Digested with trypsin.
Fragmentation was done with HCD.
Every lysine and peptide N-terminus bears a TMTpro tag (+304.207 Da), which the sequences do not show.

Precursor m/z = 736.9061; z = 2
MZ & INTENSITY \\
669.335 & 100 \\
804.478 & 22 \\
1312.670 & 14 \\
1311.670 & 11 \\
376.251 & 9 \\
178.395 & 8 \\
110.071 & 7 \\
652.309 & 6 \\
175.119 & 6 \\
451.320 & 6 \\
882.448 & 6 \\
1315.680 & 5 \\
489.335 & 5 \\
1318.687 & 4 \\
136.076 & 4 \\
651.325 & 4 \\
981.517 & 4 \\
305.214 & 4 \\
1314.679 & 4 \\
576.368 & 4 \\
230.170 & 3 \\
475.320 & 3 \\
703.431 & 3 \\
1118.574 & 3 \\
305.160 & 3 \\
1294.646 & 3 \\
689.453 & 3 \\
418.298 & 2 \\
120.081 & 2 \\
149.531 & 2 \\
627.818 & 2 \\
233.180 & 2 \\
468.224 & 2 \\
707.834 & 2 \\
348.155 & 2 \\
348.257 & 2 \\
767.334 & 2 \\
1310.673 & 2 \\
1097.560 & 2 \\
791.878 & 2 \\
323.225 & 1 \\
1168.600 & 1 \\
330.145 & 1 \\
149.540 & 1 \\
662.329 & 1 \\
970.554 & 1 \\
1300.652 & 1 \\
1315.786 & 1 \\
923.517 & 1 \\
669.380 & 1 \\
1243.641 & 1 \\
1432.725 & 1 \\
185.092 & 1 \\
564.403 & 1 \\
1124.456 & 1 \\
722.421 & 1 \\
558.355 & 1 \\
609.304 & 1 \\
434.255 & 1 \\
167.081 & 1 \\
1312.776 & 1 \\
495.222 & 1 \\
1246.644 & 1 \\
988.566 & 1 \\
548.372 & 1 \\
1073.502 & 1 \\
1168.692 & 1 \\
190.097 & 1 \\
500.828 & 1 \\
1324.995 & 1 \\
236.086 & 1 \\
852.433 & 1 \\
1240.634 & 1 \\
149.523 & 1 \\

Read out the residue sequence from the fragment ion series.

Neutral precursor mass: 1471.798 Da, from m/z 736.9061 at charge 2+.

y ions in order from the C-terminus, measured from water plus a proton (19.018):
y1 175.119: +156.101 = R
y(n) 669.335: +494.216 = a stretch of undetermined residues
y(n) 1097.560: +428.225 = a stretch of undetermined residues
MH+ minus the last y ion: 375.24 = A with the terminal +304.21

b ladder, read from the N-terminal end, beginning with a proton (1.007):
b1 376.251: +375.244 = A with the terminal +304.21
b2 489.335: +113.084 = L/I
b3 576.368: +87.033 = S
b4 689.453: +113.085 = L/I
b5 804.478: +115.025 = D
b7 988.566: +184.088 = tentatively P + S, order unknown
Last b -> MH+ - H2O (whole peptide): 466.23 = a stretch of undetermined residues

The complement of y 175.119 lies 310.13 from b 988.566: tentatively F + Y, order unknown

These steps get as far as ALSLD[184.088][310.13]R, leaving the gaps open. L = Leu or Ile.

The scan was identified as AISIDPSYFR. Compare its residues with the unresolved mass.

- PS: calculated 184.085, observed 184.088
- YF: calculated 310.132, observed 310.13
Calculated mass 1471.800 Da; observed 1471.798 Da.

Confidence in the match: 0.99
Matched peaks:
  120.081 immonium F
  136.076 immonium Y
  167.081 int. PS-H2O
  175.119 y_1
  185.092 int. PS
  305.160 y_2-NH3
  305.214 whole tag
  330.145 int. PSY-H2O
  348.155 int. PSY
  348.257 a_1
  376.251 b_1
  468.224 y_3-NH3
  489.335 b_2
  495.222 int. PSYF
  548.372 a_3
  558.355 b_3-H2O
  576.368 b_3
  651.325 y_5-H2O
  652.309 y_5-NH3
  669.335 y_5
  689.453 b_4
  767.334 y_6-NH3
  804.478 b_5
  970.554 b_7-H2O
  988.566 b_7
  1097.560 y_9